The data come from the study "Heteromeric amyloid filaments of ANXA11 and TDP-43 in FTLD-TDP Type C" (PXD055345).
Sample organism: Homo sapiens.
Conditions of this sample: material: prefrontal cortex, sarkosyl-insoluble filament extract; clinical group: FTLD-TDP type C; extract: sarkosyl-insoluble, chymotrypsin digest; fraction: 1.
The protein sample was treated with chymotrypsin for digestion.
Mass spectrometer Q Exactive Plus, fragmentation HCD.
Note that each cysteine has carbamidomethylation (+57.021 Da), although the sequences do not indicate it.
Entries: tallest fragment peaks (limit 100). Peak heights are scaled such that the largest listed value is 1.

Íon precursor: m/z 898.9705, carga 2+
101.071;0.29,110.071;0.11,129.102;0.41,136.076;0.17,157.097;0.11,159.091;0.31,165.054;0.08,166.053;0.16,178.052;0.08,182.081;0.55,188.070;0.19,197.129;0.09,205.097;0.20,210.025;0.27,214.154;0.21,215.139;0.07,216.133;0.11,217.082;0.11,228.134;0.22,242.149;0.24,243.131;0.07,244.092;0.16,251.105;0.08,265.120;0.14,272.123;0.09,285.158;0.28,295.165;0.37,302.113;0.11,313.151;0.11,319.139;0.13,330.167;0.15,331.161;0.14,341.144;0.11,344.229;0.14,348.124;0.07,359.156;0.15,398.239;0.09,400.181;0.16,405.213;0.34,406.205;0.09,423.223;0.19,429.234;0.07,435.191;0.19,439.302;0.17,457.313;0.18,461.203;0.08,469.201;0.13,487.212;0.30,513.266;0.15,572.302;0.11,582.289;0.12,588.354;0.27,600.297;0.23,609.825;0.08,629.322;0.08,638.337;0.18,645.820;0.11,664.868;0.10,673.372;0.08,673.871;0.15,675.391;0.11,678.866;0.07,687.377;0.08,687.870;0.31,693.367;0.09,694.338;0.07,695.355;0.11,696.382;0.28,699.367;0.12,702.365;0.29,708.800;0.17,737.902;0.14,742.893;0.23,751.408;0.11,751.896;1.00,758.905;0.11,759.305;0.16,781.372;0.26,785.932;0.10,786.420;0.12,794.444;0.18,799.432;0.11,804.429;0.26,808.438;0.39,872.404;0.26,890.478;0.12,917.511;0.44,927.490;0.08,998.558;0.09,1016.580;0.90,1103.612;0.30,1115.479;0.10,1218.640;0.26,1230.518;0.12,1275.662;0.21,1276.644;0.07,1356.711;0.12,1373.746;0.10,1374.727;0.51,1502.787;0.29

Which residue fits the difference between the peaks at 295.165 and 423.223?
Gap 128.058: glutamine (Q), residue mass 128.059.

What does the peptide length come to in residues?
16 residues in total.

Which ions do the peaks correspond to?
182.081  y1
295.165  y2
423.223  y3
694.338  y6
781.372  y7
216.133  b2
344.229  b3
457.313  b4
588.354  b5
675.391  b6
804.429  b7
917.511  b8
1016.580  b9
1103.612  b10
1218.640  b11
609.825  b11++
1275.662  b12
638.337  b12++
1374.727  b13
687.870  b13++
1502.787  b14
751.896  b14++
808.438  b15++
405.213  y3-H2O
439.302  b4-H2O
786.420  b7-H2O
629.322  b12-H2O++
1356.711  b13-H2O
678.866  b13-H2O++
742.893  b14-H2O++
799.432  b15-H2O++
129.102  int GV-CO
157.097  int GV
214.154  int QI-CO
217.082  int SE
228.134  int VQ
242.149  int QI
272.123  int N(+0.98)GV
285.158  int GVQ
330.167  int SEL
348.124  int MSE
359.156  int VSN(+0.98)G
398.239  int GVQI
400.181  int N(+0.98)GVQ
429.234  int SELV
461.203  int IMSE
101.071  imm. Q
136.076  imm. Y

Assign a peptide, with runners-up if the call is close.
KSKIMSELVSN(+0.98)GVQIY
Conf.: strong